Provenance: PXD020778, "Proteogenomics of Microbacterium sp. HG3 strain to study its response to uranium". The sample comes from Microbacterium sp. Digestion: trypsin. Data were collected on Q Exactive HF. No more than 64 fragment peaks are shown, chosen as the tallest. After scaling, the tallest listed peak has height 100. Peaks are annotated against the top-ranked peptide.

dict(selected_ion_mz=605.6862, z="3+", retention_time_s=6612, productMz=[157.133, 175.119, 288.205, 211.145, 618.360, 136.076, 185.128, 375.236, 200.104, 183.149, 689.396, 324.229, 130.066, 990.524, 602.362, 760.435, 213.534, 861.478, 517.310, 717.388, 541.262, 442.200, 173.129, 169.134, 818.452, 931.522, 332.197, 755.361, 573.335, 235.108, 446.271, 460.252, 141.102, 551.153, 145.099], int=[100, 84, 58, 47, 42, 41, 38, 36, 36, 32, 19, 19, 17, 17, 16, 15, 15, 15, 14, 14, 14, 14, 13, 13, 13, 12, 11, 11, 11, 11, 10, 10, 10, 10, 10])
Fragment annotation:
  175.12 y1 +R
  288.21 y2 +L
  446.27 y4 +SA
  517.31 y5 +A
  618.36 y6 +T
  689.40 y7 +A
  760.44 y8 +A
  861.48 y9 +T
  990.52 y10 +E
  185.13 b2 +AI
  332.20 b3 +F
  157.13 a2
  183.15 int. PL-CO
  211.15 int. PL
  324.23 int. PLL
Candidate sequences:
* AIFAPLLVETAATASALR | 0.99
Elemental formula: C83H139N21O24; Monoisotopic mass: 1814.0302 Da; Error: +3.6 ppm; Intensity explained: 62%; Precursor neutral mass: 1814.037 Da; Order taken from the database: A1-I2, A4-V8, S15-A16